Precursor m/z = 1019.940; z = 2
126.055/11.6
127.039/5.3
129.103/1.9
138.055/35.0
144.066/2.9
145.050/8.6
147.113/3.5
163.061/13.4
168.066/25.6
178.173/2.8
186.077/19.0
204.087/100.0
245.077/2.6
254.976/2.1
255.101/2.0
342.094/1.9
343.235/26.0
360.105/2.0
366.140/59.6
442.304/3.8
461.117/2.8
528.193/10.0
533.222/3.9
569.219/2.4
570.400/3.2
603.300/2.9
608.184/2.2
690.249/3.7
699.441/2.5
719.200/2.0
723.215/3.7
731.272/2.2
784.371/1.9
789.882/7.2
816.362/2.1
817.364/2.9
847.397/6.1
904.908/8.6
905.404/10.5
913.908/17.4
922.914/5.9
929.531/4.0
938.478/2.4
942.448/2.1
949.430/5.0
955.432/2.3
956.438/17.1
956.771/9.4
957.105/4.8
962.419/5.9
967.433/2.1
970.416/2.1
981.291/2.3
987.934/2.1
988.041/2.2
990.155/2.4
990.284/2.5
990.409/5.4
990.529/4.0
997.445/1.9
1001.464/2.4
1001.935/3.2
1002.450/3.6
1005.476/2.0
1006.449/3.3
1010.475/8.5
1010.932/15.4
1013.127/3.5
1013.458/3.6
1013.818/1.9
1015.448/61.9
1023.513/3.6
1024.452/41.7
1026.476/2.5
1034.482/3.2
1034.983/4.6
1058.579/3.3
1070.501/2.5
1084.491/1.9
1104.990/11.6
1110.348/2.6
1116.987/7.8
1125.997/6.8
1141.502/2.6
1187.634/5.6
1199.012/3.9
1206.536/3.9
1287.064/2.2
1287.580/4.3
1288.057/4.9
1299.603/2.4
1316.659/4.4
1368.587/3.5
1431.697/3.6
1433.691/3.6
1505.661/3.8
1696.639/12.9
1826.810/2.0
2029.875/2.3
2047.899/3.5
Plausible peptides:
#1 DDDDFDEEETEEKVPVK (prob. 0.99)
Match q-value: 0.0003
From protein: Nucleophosmin (Npm1, Q61937)
Residues: 176-192
Stretches of unproven order: T10-E11, P15-V16
Assignments:
- y1-H2O, 129.103
- y1, 147.113
- y3, 343.235
- y4, 442.304
- b4, 461.117
- y5, 570.400
- b5, 608.184
- y6, 699.441
- b6, 723.215
- y13++, 789.882
- y14++, 847.397
- y15++, 904.908
- y15++ iso1, 905.404
- y8, 929.531
- y16++, 962.419
- b8, 981.291
- prec-H2O++, 1010.932
- y9, 1058.579
- b9, 1110.348
- y11, 1316.659
- y12, 1431.697
- b14, 1696.639

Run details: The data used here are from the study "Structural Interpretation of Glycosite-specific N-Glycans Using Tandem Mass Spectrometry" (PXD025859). Sample conditions: organism: Mus musculus; material: brain; treatment: sialidase. Digestion of the proteins employed trypsin. Instrument: Orbitrap Fusion Lumos, HCD.